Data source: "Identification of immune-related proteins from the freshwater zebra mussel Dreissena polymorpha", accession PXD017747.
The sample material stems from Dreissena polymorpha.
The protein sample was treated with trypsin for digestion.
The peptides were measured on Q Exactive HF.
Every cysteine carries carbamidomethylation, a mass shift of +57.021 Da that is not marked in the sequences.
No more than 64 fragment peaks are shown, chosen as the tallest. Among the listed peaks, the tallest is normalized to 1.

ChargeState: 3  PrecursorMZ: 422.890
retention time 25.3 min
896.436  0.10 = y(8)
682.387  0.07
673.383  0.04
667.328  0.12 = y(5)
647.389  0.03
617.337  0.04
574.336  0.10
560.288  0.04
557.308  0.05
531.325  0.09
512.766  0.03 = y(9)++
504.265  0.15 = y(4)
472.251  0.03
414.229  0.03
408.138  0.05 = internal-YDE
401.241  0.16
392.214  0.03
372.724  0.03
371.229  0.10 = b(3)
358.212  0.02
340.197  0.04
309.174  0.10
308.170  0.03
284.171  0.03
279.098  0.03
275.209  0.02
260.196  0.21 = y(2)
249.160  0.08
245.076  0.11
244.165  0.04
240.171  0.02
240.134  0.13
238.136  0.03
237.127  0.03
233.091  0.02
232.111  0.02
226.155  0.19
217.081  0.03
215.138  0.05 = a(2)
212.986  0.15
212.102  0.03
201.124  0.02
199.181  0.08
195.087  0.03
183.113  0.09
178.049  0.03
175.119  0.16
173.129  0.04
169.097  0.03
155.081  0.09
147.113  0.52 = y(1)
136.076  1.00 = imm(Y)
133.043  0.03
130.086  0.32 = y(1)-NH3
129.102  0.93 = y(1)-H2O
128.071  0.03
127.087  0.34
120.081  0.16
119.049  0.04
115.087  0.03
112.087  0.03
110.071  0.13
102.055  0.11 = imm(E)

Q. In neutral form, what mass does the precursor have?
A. The calculation (m/z − 1.00728) × 3 returns 1265.648 Da.

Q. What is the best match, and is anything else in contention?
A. LEKGATYDEIK
Estimated confidence: very high, 99%

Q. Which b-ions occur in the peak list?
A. b3.

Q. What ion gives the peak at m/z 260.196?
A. What appears at m/z 260.196 is y(2), namely the last 2 residues (IK), charge 1+.

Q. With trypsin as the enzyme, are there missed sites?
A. Missed after K3; count 1.

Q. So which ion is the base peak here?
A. m/z 136.076, ion imm(Y), the immonium ion of tyrosine.